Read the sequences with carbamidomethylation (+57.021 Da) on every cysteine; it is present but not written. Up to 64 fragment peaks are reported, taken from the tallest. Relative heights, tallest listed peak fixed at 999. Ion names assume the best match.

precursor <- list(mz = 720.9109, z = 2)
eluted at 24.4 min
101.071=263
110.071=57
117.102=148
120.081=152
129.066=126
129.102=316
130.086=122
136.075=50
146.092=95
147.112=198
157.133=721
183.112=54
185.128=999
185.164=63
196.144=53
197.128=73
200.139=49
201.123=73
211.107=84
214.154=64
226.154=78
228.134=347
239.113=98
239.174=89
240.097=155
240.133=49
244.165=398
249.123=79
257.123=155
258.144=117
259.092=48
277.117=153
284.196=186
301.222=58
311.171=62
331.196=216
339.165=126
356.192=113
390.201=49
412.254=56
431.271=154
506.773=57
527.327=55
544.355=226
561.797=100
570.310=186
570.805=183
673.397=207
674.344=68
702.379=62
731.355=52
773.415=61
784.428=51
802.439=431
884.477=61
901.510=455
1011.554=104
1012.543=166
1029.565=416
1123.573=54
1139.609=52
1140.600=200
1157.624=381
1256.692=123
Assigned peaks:
- y1, 147.112
- y3, 431.271
- y4, 544.355
- y5, 673.397
- y6, 802.439
- y7, 901.510
- y8, 1029.565
- y9, 1157.624
- y10, 1256.692
- b2, 185.128
- b3, 284.196
- b4, 412.254
- y1-18, 129.102
- y1-17, 130.086
- y2-17, 258.144
- y4-17, 527.327
- y6-18, 784.428
- y7-17, 884.477
- y8-18, 1011.554
- y8-17, 1012.543
- y8-17(2+), 506.773
- y9-18, 1139.609
- y9-17, 1140.600
- y9-18(2+), 570.310
- y9-17(2+), 570.805
- a2, 157.133
- int. VQ-28, 200.139
- int. VQ, 228.134
- int. QQ, 257.123
- int. EE, 259.092
- int. VQQ, 356.192
- imm(Q), 101.071
Assignment: ALVQQVEELRQK - very strong, 99%
Calculated monoisotopic mass: 1439.8096 Da
Bond coverage: 9 of 11
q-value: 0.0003
From protein: Apolipoprotein A-IV (APOA4, F6RZ27)
Protein positions: 320-331
Species: Equus caballus
Measured neutral mass: 1439.807 Da

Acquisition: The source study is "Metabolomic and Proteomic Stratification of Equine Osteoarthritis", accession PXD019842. Biological source: Equus caballus. Conditions of this sample: material: synovial fluid; extract: ProteoMiner depleted. The digesting enzyme was trypsin. These spectra were measured on Q Exactive.